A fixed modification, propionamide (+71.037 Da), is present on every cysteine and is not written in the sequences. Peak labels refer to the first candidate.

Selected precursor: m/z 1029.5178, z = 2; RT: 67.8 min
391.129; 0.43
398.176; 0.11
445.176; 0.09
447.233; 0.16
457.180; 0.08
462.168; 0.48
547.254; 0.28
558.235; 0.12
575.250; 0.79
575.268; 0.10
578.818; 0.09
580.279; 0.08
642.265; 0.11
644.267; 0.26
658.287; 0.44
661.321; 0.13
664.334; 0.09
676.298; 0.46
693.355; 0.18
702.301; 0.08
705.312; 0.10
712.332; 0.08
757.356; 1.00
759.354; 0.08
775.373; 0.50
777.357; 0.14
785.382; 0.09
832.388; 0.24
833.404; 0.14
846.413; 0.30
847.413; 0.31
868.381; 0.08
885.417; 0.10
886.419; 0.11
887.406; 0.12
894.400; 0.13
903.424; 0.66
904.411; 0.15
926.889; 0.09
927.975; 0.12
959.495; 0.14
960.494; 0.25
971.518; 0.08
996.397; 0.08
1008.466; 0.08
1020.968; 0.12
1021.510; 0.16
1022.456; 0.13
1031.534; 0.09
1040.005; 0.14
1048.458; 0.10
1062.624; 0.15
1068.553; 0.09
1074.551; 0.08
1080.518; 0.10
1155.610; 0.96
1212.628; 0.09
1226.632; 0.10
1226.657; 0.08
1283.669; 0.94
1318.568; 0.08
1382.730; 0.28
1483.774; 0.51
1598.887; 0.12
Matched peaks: y5 = 447.23 | y9 = 846.41 | y10 +I = 959.50 | y12 +PV = 1155.61 | y13 +A = 1226.66 | y14 +G = 1283.67 | y16 +TV = 1483.77 | b3 +M(ox)DQ = 391.13 | b4 +A = 462.17 | b5 +I = 575.25 | b6 +T = 676.30 | b7 +V = 775.37 | b8 +G = 832.39 | b9 +A = 903.42 | b12 +PVI = 1212.63 | b14 +GL = 1382.73 | b6-H2O = 658.29 | b7-H2O = 757.36 | b9-H2O = 885.42 | a5 = 547.25 | y9 iso1 = 847.41
Top candidate: M(ox)DQAITVGAPVIGLNDSGGAR
How sure: 0.99
Theoretical neutral mass: 2057.0212 Da
From protein: Propionyl-CoA carboxylase beta chain, mitochondrial (PCCB, P05166)
Residues: 145-165
Species: Homo sapiens
Residues the ladder does not order: M1-Q3, P10-V11, G13-L14, N15-D16, S17-R21

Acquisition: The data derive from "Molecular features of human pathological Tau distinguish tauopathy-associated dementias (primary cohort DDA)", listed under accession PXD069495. The sample derives from Homo sapiens. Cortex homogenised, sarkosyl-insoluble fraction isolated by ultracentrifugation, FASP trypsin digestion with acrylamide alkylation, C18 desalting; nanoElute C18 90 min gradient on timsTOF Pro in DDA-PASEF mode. Recorded for this sample: material: cerebral cortex; clinical group: Alzheimer disease; extract: sarkosyl-insoluble fraction. Digested with trypsin. Tandem mass spectra were obtained on timsTOF Pro.